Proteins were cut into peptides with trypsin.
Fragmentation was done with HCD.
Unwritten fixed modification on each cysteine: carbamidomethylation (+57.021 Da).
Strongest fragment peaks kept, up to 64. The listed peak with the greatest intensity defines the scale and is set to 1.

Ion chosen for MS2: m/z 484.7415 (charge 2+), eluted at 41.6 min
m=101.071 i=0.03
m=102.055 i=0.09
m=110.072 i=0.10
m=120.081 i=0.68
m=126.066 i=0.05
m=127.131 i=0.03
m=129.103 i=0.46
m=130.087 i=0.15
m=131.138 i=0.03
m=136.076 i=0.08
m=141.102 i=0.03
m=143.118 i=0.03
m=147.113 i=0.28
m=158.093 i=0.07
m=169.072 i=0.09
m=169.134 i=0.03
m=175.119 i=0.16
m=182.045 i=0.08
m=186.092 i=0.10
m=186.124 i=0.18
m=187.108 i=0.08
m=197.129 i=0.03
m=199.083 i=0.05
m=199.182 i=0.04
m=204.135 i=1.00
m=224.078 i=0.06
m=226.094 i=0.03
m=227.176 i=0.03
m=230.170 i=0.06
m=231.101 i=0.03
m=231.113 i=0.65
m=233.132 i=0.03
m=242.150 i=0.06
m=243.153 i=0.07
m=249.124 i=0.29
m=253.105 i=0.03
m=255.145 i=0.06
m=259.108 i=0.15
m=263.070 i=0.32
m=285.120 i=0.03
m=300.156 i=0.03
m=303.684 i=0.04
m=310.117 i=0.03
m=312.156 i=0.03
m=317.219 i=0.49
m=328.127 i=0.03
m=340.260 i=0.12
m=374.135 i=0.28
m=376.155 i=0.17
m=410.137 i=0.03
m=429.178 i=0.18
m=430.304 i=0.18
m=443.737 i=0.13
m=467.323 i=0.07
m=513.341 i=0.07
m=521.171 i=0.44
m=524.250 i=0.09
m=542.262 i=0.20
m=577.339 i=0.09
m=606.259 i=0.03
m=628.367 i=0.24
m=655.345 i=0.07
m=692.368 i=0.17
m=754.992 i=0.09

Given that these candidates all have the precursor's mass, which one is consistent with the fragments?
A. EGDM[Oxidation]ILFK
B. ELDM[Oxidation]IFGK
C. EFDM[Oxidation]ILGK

Answer: C

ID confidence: 99%
Fragment assignments:
102.055 a1
120.081 imm(F)
129.103 y1-H2O
130.087 y1-NH3
147.113 y1
186.124 y2-H2O
187.108 y2-NH3
199.182 internal-IL-CO
204.135 y2
227.176 internal-IL
249.124 a2
259.108 b2-H2O
263.070 internal-DM[Oxidation]
317.219 y3
374.135 b3-H2O
376.155 internal-DM[Oxidation]I
410.137 internal-FDM[Oxidation]
430.304 y4
513.341 y5-CH4SO
521.171 b4-H2O
577.339 y5
628.367 y6-CH4SO
692.368 y6